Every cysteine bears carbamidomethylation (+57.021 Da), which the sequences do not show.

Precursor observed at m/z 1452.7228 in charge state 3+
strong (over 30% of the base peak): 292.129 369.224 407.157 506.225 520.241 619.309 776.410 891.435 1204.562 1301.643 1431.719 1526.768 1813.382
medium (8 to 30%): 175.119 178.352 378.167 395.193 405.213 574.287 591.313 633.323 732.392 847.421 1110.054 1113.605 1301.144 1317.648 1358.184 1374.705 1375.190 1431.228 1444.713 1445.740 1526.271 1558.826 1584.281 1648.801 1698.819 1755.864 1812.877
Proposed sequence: VDYQLIDITEDGFVSLLTDSGGTKDDLKLPTDDGLTAQMR, probable
Modified residues: none; Theoretical neutral mass: 4355.1366 Da; Share of listed intensity explained: 68%; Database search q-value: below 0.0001; Precursor neutral mass: 4355.147 Da; Stretches of unproven order: V1-Y3, T9-D11, G12-D19, S20-D26, P30-D32, G34-M39
Annotated peaks: 1204.562: y11+, 776.410: y7+, 619.309: b5+, 1526.768: y29++ isotope, 292.129: internal YQ, 891.435: y8+, 520.241: internal DYQL, 506.225: b4+, 407.157: internal DYQ, 1813.382: y34++ isotope, 1317.648: y12+, 847.421: b7+, 1526.271: y29++, 1558.826: y14+, 1110.054: y21++, 378.167: b3+, 1445.740: y13+, 1698.819: y32++, 405.213: internal YQL, 732.392: b6+, 591.313: a5+, 175.119: y1+, 1812.877: y34++

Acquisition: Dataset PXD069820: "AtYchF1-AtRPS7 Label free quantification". Species sampled: Arabidopsis thaliana. Recorded for this sample: material: whole seedlings; time: 11 days old. Protein digestion was performed with trypsin. MS/MS on Orbitrap Fusion Lumos, fragmentation by HCD.